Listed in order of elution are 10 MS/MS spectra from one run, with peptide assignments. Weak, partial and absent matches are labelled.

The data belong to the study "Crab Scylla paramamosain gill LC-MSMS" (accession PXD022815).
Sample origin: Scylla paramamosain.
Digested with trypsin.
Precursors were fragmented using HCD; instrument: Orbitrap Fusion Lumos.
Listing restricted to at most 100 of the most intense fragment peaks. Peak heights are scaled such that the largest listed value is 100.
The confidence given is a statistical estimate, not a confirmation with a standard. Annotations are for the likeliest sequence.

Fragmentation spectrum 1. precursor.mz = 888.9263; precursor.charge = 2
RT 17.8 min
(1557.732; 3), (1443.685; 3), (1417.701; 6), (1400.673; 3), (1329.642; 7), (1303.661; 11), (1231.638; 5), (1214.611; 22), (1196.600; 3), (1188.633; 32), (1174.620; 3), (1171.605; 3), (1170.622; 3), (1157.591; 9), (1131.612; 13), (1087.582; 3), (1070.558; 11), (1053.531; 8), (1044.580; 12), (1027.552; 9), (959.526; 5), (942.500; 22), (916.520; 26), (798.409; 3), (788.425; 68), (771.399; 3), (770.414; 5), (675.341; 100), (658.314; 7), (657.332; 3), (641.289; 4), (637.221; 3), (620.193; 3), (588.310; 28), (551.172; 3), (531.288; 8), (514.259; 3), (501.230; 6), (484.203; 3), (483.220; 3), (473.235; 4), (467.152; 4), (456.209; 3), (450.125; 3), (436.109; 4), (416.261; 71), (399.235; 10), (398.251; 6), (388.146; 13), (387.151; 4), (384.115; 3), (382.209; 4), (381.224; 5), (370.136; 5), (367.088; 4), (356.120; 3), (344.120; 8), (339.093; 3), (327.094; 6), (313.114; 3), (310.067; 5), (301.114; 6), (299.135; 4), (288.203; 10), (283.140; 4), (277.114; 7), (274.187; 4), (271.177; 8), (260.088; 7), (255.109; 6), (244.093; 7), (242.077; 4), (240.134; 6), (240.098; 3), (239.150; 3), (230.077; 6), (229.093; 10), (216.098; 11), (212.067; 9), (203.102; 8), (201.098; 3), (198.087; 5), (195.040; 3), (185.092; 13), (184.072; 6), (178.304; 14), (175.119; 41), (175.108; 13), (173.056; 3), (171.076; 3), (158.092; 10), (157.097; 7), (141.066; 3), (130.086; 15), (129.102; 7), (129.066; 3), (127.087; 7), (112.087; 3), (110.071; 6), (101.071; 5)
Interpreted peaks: -
Peptide: no reliable match

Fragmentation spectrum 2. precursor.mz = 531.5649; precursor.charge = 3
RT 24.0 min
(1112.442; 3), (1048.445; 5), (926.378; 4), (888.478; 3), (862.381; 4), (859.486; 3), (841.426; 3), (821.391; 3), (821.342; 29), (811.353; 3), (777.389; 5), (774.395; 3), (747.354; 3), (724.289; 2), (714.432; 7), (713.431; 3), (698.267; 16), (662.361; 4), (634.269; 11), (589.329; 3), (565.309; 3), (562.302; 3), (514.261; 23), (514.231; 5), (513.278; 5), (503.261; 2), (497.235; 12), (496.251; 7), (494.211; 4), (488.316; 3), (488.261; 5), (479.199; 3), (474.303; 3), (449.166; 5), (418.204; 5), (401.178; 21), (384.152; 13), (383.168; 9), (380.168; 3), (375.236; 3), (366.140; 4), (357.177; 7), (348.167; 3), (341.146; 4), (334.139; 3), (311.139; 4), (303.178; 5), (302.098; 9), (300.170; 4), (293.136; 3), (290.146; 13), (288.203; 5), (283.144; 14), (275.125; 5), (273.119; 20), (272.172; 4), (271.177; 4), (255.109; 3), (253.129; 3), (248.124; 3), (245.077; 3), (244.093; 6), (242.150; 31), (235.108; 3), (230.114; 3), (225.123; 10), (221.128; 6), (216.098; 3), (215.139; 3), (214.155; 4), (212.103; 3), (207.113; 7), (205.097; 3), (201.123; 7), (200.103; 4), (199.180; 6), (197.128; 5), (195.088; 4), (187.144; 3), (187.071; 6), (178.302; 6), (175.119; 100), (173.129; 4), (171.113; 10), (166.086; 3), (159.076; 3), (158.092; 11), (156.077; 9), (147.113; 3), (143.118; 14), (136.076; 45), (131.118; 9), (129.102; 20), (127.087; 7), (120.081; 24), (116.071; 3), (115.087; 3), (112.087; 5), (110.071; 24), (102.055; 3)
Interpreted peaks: 156.077 y1+ +H | 293.136 y2+ +H | 380.168 y3+ +S | 494.211 y4+ +N | 698.267 y6+ +GM[Oxidation] | 811.353 y7+ +I | 926.378 y8+ +D | 1112.442 y10+ +GE | 171.113 b2+ +VA | 275.125 y2-H2O+ | 634.269 y6-CH4SO+ | 747.354 y7-CH4SO+ | 862.381 y8-CH4SO+ | 1048.445 y10-CH4SO+ | 143.118 a2+ | 302.098 internal GED | 334.139 internal FGE | 449.166 internal FGED | 102.055 immonium E | 110.071 immonium H | 120.081 immonium F | 136.076 immonium Y
Peptide: VAYFGEDIGM[Oxidation]NSHH
How sure: very likely
Mass error: +0.2 ppm
Termini: one end was not made by the enzyme

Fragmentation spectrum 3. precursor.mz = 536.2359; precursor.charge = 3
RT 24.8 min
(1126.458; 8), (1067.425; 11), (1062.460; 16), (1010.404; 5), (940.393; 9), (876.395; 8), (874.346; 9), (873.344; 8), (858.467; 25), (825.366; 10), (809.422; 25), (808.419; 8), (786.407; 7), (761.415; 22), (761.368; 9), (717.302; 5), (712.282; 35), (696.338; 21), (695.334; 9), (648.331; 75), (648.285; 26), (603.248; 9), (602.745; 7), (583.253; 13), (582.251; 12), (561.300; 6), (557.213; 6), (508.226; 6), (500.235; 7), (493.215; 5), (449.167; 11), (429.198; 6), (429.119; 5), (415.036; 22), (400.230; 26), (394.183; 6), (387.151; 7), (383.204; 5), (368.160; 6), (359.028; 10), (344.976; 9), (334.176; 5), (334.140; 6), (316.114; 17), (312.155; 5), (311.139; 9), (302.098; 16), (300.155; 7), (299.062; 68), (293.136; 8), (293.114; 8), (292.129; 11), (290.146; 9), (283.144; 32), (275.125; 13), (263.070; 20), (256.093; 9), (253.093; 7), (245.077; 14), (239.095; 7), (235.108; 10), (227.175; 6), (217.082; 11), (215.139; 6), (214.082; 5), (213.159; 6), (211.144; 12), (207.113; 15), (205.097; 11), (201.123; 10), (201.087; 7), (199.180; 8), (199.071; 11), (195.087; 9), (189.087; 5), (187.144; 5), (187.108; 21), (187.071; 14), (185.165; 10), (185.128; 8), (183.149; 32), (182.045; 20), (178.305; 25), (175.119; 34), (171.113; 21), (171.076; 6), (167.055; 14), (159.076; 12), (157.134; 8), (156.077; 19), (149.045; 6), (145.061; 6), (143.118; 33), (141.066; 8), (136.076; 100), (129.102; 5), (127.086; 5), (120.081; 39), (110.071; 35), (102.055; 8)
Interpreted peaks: 156.077 y1+ +H | 293.136 y2+ +H | 394.183 y3+ +T | 508.226 y4+ +N | 712.282 y6+ +GM[Oxidation] | 825.366 y7+ +I | 940.393 y8+ +D | 1126.458 y10+ +GE | 171.113 b2+ +VA | 334.176 b3+ +Y | 275.125 y2-H2O+ | 648.285 y6-CH4SO+ | 761.368 y7-CH4SO+ | 876.395 y8-CH4SO+ | 1062.460 y10-CH4SO+ | 143.118 a2+ | 302.098 internal GED | 334.140 internal FGE | 368.160 internal YFG | 449.167 internal FGED | 102.055 immonium E | 110.071 immonium H | 120.081 immonium F | 136.076 immonium Y
Peptide: VAYFGEDIGM[Oxidation]NTHH
How sure: near certain
Mass error: -1.4 ppm
Termini: one end was not made by the enzyme

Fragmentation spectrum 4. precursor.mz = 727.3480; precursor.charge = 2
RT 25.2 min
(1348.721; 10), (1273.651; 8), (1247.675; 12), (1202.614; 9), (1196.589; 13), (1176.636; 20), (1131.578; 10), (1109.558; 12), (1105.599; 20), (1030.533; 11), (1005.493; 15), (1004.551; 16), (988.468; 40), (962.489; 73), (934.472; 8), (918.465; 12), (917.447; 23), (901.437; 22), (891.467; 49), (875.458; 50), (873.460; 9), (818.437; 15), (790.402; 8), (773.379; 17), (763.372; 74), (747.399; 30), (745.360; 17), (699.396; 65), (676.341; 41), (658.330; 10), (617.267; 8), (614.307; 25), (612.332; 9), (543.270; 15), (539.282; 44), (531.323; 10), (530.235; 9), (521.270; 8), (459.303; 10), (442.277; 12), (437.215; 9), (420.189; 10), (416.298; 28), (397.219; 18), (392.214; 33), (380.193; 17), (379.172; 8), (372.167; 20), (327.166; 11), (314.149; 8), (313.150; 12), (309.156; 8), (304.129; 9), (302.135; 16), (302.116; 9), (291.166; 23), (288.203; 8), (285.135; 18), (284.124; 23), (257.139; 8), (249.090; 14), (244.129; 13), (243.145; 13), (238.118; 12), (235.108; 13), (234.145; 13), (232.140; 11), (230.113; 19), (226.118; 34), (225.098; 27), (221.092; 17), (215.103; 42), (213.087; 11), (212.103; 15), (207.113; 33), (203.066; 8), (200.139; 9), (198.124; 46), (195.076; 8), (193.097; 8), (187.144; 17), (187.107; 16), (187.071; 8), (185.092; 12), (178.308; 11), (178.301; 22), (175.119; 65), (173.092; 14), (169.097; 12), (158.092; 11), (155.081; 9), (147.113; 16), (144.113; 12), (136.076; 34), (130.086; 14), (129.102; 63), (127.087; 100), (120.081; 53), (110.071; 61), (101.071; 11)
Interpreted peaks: -
Peptide: no confident match

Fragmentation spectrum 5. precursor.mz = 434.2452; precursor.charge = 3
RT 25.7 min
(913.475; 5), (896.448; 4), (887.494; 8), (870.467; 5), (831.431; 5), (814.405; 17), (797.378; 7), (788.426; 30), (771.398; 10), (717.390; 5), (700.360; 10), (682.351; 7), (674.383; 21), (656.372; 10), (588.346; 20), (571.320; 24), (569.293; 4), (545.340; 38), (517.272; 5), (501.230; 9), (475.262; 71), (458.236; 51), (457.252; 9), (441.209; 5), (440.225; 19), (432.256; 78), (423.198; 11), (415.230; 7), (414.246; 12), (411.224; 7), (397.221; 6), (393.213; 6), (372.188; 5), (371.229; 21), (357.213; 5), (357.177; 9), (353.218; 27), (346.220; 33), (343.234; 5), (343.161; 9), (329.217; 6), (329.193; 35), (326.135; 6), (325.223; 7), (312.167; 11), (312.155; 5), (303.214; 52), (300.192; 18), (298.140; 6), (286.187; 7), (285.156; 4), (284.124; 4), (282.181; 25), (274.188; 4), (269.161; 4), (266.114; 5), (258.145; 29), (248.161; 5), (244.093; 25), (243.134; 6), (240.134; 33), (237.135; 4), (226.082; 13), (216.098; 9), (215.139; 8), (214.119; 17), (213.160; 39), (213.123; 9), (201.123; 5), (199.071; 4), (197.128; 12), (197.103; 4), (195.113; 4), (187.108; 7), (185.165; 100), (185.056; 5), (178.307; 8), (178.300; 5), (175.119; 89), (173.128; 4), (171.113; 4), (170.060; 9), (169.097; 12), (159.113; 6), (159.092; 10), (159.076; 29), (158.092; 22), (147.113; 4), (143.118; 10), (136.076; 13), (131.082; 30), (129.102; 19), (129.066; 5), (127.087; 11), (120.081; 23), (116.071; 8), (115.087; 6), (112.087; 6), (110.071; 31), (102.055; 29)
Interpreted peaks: 175.119 y1+ +R | 346.220 y2+ +K[Carbamyl] | 475.262 y3+ +E | 588.346 y4+ +I | 717.390 y5+ +E | 831.431 y6+ +N | 213.160 b2+ +LV | 300.192 b3+ +S | 371.229 b4+ +A | 158.092 y1-NH3+ | 329.193 y2-NH3+ | 457.252 y3-H2O+ | 458.236 y3-NH3+ | 571.320 y4-NH3+ | 700.360 y5-NH3+ | 814.405 y6-NH3+ | 913.475 y7-NH3+ | 282.181 b3-H2O+ | 353.218 b4-H2O+ | 185.165 a2+ | 343.234 a4+ | 240.134 internal VSA-H2O | 258.145 internal VSA | 285.156 internal AVN | 343.161 internal VNE | 357.177 internal NEI | 357.213 internal VSAV | 372.188 internal SAVN | 102.055 immonium E | 112.087 immonium R-NH3
Peptide: LVSAVNEIEK[Carbamyl]R
How sure: very likely
Mass error: -0.7 ppm

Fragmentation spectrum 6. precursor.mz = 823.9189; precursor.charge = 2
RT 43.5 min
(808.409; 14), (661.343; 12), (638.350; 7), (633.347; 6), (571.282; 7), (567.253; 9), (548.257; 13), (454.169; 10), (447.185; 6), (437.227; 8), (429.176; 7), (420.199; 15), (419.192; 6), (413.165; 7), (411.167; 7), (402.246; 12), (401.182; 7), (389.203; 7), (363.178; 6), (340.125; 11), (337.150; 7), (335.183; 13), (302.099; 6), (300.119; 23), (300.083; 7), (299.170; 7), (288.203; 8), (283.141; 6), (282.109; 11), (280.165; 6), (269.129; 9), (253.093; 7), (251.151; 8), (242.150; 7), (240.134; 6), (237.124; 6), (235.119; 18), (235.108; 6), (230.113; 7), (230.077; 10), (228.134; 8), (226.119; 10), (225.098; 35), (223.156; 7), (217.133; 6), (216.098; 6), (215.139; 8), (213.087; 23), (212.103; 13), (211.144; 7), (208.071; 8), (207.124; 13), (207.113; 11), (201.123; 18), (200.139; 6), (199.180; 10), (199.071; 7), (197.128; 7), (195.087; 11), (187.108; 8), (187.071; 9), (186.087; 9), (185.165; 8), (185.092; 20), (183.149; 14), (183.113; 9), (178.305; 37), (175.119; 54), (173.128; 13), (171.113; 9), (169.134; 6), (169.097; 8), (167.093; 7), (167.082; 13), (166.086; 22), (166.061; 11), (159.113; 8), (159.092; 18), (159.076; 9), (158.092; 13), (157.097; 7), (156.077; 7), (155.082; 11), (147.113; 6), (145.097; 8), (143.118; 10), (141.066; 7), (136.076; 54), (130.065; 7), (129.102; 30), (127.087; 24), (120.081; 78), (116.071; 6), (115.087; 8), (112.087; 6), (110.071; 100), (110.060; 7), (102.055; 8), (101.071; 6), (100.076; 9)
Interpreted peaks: 166.086 y1+ +F | 226.119 b3+ +AGP | 363.178 b4+ +H | 420.199 b5+ +G | 548.257 b6+ +Q | 661.343 b7+ +L | 808.409 b8+ +F | 101.071 a2+ | 335.183 a4+ | 633.347 a7+ | 282.109 internal PDS-H2O | 299.170 internal GQL | 300.119 internal PDS | 447.185 internal PDSF | 110.071 immonium H | 120.081 immonium F
Peptide: AGPHGQLFKPDSFVF
How sure: likely

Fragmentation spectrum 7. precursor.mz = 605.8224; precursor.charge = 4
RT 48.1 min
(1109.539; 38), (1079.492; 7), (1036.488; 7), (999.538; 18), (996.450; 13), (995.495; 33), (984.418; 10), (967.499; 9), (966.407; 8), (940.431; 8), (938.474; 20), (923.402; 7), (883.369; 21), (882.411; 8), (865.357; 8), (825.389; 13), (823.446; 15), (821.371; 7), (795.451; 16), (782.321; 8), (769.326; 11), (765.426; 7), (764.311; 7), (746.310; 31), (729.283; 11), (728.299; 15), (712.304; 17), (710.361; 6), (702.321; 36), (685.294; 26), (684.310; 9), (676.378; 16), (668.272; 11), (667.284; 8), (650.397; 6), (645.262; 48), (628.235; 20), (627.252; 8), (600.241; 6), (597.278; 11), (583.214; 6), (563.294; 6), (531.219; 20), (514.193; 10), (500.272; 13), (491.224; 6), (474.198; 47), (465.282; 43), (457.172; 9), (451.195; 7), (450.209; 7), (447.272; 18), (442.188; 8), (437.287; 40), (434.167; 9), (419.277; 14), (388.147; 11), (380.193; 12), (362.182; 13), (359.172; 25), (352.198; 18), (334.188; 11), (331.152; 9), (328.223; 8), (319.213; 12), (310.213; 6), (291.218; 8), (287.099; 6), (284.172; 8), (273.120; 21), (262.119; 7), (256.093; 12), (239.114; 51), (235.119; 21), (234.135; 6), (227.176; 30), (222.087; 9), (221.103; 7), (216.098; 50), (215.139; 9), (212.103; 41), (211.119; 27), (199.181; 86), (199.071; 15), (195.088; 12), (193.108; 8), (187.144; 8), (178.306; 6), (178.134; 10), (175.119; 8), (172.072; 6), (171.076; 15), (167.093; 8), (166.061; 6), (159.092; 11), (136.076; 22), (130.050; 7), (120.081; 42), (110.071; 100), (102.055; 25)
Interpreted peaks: 284.172 y2+ +HK | 650.397 y6+ | 765.426 y7+ +D | 999.538 y9+ +PH | 500.272 y9++ | 465.282 y4-NH3+ | 102.055 a1+ | 110.071 immonium H | 120.081 immonium F | 136.076 immonium Y
Peptide: EGYFVEPTIITGLPHDAPVVHK isolated at M+1
How sure: long shot

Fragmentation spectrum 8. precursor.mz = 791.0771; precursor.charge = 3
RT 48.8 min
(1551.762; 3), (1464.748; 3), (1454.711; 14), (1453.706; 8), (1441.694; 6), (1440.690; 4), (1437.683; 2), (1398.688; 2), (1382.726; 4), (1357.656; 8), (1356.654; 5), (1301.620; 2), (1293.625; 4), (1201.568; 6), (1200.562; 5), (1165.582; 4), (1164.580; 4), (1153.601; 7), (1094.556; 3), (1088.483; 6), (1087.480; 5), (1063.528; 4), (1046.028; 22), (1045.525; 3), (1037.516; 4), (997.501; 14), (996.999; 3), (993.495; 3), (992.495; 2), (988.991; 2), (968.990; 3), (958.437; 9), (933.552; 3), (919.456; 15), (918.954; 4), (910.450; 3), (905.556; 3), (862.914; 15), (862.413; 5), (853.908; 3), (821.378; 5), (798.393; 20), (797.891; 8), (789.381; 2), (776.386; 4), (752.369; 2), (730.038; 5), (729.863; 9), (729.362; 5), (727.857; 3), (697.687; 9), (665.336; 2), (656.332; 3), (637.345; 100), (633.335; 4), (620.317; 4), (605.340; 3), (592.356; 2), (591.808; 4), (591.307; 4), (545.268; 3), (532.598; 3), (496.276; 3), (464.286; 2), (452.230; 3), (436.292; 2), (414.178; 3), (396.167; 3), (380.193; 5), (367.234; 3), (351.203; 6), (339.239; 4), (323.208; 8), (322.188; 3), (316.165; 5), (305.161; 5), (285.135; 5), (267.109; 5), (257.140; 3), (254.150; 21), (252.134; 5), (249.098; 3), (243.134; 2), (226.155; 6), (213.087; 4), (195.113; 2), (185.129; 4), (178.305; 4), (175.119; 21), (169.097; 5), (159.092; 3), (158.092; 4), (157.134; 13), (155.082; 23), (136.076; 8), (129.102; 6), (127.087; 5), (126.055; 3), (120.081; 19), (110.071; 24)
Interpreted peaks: 175.119 y1+ +R | 322.188 y2+ +F | 637.345 y5+ +PAF | 752.369 y6+ +D | 591.307 y10++ | 729.362 y12++ +FE | 797.891 y13++ +H | 862.413 y14++ +E | 918.954 y15++ +L | 996.999 y17++ +GV | 1045.525 y18++ +P | 185.129 b2+ +AL | 158.092 y1-NH3+ | 305.161 y2-NH3+ | 452.230 y3-NH3+ | 620.317 y5-NH3+ | 992.495 y8-NH3+ | 1063.528 y9-NH3+ | 1164.580 y10-NH3+ | 1293.625 y11-NH3+ | 1440.690 y12-NH3+ | 789.381 y13-NH3++ | 910.450 y15-NH3++ | 157.134 a2+ | 252.134 internal PPG | 254.150 internal PGV | 316.165 internal PAF | 351.203 internal PPGV | 367.234 internal PGVL | 380.193 internal LEH | 396.167 internal EHF-H2O | 414.178 internal EHF | 464.286 internal PPGVL | 496.276 internal PGVLE | 633.335 internal PGVLEH | 110.071 immonium H | 120.081 immonium F | 591.808 y10++ iso1 | 729.863 y12++ iso1 | 993.495 y8-NH3+ iso1 | 1165.582 y10-NH3+ iso1 | 1441.694 y12-NH3+ iso1
Peptide: ALPPGVLEHFETATRDPAFFR
How sure: near certain
Mass error: -1.1 ppm
Termini: one end was not made by the enzyme

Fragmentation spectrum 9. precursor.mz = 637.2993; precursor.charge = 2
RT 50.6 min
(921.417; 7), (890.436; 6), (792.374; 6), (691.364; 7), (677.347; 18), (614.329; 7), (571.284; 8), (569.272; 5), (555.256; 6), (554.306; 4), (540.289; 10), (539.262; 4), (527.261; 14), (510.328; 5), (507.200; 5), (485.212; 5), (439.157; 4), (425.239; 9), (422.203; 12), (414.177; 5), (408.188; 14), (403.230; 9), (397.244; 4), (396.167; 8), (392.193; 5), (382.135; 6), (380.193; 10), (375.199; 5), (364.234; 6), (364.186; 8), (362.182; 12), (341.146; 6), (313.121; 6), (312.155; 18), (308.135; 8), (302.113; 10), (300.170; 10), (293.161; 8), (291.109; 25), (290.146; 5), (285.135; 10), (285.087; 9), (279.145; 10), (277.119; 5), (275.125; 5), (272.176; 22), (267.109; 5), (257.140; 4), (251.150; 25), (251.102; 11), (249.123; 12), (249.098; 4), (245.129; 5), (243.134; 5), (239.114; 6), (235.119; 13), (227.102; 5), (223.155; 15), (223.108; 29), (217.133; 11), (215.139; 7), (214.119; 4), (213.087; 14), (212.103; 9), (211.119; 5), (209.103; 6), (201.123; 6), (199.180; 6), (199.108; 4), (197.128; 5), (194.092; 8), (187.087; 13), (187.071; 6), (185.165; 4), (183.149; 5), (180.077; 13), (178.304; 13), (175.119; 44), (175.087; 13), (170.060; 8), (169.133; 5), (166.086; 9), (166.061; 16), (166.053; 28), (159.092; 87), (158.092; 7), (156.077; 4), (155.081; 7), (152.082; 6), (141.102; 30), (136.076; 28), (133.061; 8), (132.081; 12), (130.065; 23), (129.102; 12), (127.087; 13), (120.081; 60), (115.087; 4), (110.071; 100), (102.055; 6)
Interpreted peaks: 166.053 y1+ +M[Oxidation] | 313.121 y2+ +F | 251.102 b2+ +SY | 364.186 b3+ +I | 614.329 b5+ +IH | 890.436 b7+ +FE | 249.123 y2-CH4SO+ | 223.108 a2+ | 364.234 internal IIH | 396.167 internal HFE-H2O | 414.177 internal HFE | 485.212 internal HFEA | 527.261 internal IHFE | 102.055 immonium E | 110.071 immonium H | 120.081 immonium F | 136.076 immonium Y
Peptide: SYIIHFEAFM[Oxidation]
How sure: toss-up

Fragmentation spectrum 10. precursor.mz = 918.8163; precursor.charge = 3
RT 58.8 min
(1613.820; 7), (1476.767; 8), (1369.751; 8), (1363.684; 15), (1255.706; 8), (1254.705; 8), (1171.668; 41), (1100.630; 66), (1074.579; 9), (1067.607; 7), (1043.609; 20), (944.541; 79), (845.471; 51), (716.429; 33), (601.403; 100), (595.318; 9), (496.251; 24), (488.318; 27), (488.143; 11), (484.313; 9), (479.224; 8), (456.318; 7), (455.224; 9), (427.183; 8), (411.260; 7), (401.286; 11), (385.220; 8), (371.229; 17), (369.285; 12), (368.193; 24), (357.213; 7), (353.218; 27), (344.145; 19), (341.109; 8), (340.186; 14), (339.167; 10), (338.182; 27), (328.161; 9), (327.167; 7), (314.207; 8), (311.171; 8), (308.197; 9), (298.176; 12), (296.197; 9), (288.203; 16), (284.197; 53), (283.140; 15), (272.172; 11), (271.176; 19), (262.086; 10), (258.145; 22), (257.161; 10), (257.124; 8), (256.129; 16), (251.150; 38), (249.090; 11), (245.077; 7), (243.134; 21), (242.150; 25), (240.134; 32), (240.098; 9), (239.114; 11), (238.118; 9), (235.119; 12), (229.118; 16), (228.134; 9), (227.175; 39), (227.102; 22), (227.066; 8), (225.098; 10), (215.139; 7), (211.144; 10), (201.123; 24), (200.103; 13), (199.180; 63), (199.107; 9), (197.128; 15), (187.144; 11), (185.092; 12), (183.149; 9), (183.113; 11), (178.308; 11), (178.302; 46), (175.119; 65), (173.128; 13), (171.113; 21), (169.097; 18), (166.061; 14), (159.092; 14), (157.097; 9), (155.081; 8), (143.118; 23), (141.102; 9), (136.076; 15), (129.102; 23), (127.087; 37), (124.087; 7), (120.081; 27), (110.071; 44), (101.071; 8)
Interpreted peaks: 175.119 y1+ +R | 288.203 y2+ +I | 401.286 y3+ +I | 488.318 y4+ +S | 601.403 y5+ +L | 716.429 y6+ +D | 845.471 y7+ +E | 227.175 b2+ +LL | 284.197 b3+ +G | 484.313 b5+ +LS | 271.176 y2-NH3+ | 199.180 a2+ | 456.318 a5+ | 228.134 internal AGV | 238.118 internal SPA-H2O | 240.134 internal PAA | 256.129 internal SPA | 258.145 internal GLS | 296.197 internal LSI-H2O | 298.176 internal LSP | 314.207 internal LSI | 327.167 internal SPAA | 328.161 internal AQQ | 344.145 internal VED | 368.193 internal PAAQ | 371.229 internal LGLS | 496.251 internal PAAQQ | 595.318 internal PAAQQV | 101.071 immonium Q
Peptide: LLGLSPAAQQVEDN[Deamidated]MAGVLEDLSIIR isolated at M+1
How sure: toss-up
Other contenders: LLGLSPAAQ[Deamidated]QVEDNMAGVLEDLSIIR isolated at M+1 - long shot; LLGLSPAAQQ[Deamidated]VEDNMAGVLEDLSIIR isolated at M+1 - long shot